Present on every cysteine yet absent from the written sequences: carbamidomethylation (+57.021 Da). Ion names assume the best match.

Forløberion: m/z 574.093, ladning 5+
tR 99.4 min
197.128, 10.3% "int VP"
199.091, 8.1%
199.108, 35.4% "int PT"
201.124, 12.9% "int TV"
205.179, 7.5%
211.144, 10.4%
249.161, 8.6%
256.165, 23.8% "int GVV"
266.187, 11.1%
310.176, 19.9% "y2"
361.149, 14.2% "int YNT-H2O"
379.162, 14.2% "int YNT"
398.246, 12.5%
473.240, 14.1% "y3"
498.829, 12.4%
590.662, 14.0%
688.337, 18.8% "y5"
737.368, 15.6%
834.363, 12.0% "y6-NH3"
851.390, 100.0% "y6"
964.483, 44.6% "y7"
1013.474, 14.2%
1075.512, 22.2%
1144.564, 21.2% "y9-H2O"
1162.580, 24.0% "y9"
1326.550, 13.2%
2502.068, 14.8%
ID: SNRHNQHTVEFGVVVPTIYNTYYK, probability 90%
Chemical formula: C130H192N36O38 | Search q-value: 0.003 | Measured neutral mass: 2865.429 Da | Stretches of unproven order: S1-V15, P16-T17, N20-T21, Y23-K24

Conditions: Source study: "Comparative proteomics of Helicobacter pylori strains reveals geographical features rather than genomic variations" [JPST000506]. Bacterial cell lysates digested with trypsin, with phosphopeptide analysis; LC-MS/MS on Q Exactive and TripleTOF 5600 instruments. Recorded for this sample: organism: Helicobacter pylori. Cleavage enzyme: trypsin.